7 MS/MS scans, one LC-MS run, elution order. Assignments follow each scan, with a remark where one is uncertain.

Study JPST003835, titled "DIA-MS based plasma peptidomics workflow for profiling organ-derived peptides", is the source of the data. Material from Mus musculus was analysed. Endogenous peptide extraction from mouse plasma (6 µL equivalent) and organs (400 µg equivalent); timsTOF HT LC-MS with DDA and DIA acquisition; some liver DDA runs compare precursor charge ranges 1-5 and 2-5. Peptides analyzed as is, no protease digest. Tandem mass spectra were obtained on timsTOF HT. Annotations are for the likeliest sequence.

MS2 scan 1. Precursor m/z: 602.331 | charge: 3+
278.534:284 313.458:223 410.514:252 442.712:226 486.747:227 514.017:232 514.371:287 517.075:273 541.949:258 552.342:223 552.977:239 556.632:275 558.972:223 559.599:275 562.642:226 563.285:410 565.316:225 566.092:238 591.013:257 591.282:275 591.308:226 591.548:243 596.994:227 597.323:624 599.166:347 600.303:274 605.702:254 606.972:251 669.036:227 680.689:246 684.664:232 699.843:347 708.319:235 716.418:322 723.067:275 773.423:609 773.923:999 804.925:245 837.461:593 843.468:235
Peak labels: 514.371: y4, 773.423: y14++, 837.461: y15++ +K, 773.923: y14++ 13C
Leading candidate: MKNNQSKSANSTLRLL
Match probability: 60%

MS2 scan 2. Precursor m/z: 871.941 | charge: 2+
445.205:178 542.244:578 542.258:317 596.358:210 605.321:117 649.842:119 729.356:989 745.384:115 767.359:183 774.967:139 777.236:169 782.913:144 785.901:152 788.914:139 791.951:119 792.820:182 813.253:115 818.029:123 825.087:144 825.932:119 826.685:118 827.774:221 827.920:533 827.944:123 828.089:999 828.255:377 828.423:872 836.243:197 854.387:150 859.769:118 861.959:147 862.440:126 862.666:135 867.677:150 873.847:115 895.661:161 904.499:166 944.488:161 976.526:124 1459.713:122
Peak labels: 542.244: y5, 767.359: y7 +PQ, 729.356: y14++, 785.901: y15++ +L, 596.358: b6, 976.526: b10, 649.842: b13++ +PQP, 827.920: y16-NH3++
Leading candidate: ATLPGRPGPEPQPPVDD
Match probability: 90%

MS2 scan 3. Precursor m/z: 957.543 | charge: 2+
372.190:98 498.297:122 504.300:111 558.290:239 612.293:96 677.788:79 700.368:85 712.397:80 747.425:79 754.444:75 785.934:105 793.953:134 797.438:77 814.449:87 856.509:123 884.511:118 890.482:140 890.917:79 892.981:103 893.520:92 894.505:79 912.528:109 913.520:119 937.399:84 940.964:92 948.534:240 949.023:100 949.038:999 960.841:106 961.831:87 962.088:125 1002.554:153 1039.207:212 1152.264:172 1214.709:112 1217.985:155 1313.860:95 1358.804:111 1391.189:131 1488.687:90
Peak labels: 1002.554: y9, 1214.709: y11 +LV, 558.290: b5, 700.368: b7 +AA, 912.528: b9 +LV, 814.449: y7-H2O, 884.511: y17-NH3++, 612.293: b6-NH3, 894.505: b9-H2O, 504.300: b10-H2O++, 948.534: precursor-H2O++, 949.023: precursor-NH3++, 372.190: int. TQAA
Leading candidate: EAKTQAALVLGSLEARKE
Match probability: 60%

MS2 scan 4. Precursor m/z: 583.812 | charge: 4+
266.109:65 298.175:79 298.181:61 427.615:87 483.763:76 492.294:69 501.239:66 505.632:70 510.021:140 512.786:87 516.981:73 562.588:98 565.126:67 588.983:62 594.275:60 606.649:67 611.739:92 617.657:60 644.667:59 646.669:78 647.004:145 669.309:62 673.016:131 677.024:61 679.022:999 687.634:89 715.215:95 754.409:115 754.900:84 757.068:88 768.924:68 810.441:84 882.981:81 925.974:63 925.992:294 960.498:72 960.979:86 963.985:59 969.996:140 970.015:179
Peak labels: 810.441: y13++, 925.992: y16++ +SGS, 617.657: y16+++, 646.669: y17+++ +S, 679.022: y18+++ +P, 298.175: b3 +(+42.01)-AAI, 483.763: y7-NH3++, 960.498: y17-H2O++, 960.979: y17-NH3++, 647.004: y17+++ 13C
Leading candidate: (+42.01)-AAIPSSGSLVATHDYYRRRLG
Match probability: 60%

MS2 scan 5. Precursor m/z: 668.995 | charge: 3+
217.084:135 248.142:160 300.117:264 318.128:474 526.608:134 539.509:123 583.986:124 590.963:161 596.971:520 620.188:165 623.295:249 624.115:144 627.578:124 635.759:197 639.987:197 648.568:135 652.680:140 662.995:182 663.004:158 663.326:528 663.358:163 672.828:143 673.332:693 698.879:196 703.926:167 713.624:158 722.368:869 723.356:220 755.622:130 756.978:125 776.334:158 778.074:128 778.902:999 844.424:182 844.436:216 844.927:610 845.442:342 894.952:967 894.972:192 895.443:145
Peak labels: 623.295: y10++, 672.828: y11++ +V, 722.368: y12++ +V, 778.902: y13++ +L, 844.424: y14++ +M, 894.952: y15++ +T, 596.971: y15+++, 639.987: y16+++ +E, 217.084: b2 +SE, 318.128: b3 +T, 300.117: b3-H2O, 662.995: precursor-H2O+++, 663.326: precursor-NH3+++
Leading candidate: SETMLVVHMPRFRTEDG
Match probability: 90%

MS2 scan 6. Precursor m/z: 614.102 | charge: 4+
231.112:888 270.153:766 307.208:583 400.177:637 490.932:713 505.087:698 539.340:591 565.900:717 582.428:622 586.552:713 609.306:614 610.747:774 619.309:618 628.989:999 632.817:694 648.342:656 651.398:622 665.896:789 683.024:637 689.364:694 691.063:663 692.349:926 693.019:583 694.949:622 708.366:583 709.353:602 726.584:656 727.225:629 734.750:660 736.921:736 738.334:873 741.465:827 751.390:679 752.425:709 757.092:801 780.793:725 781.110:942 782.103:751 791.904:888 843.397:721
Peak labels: 307.208: y6++, 741.465: y7 +Q, 757.092: y21+++, 791.904: b15-NH3++
Leading candidate: IAGNMGLAM(+15.99)KLQNLQLQPGKAKL
Match probability: 30%
Lower-ranked matches: IAGNM(+15.99)GLAMKLQNLQLQPGKAKL, 30%
The site of the modification is ambiguous.

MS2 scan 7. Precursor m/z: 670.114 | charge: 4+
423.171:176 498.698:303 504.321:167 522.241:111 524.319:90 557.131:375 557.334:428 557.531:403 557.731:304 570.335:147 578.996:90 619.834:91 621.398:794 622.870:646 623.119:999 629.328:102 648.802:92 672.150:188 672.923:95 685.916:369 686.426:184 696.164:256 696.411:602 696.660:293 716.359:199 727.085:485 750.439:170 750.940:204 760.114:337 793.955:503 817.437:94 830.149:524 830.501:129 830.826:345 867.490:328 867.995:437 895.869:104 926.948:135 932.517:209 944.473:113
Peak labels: 621.398: y11++, 685.916: y12++ +E, 750.439: y13++ +E, 793.955: y14++ +S, 867.490: y15++ +F, 629.328: b6, 716.359: b7 +S, 944.473: b9 +VE, 750.940: y13++ 13C, 867.995: y15++ 13C
Leading candidate: APSPLYSVEFSEEPFGVIVRRKLG
Match probability: 90%